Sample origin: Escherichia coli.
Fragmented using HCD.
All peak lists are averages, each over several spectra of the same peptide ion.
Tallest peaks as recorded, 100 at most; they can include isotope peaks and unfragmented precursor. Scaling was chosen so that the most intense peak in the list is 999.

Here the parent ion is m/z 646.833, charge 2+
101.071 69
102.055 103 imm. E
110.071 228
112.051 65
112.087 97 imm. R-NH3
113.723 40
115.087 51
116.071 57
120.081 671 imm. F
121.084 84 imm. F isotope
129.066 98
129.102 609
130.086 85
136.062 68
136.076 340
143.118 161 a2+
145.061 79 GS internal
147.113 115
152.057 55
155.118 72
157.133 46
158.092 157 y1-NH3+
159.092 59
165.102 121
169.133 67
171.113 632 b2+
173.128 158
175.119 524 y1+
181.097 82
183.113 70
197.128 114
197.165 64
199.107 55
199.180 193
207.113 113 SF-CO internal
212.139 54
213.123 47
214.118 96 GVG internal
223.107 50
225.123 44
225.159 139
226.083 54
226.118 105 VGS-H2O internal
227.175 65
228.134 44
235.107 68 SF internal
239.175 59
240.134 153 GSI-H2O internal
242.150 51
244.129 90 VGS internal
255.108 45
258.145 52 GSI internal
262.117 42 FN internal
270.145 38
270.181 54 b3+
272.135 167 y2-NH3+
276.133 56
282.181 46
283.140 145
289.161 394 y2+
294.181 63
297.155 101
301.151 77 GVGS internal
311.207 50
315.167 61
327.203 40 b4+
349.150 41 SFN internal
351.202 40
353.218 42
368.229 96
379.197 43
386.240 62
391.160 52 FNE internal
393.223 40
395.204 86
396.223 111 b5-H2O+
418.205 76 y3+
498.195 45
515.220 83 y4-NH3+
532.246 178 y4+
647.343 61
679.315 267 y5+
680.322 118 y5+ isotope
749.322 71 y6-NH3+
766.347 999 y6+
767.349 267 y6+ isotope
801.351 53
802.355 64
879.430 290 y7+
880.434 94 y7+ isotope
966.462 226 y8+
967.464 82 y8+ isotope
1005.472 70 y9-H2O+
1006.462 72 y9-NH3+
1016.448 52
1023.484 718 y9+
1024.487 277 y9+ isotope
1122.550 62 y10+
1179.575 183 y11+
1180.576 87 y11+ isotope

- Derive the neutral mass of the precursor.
  Using (m/z − 1.00728) × 2, the mass is 1291.651 Da.

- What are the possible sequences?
  IGVGSISFNENR (0.99)

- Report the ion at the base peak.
  The ion observed at m/z 766.347 is y6+. It represents the last 6 residues (SFNENR), charge 1+.

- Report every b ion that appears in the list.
  b2, b3 and b4.

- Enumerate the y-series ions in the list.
  y1, y2, y3, y4, y5, y6, y7, y8, y9, y10 and y11.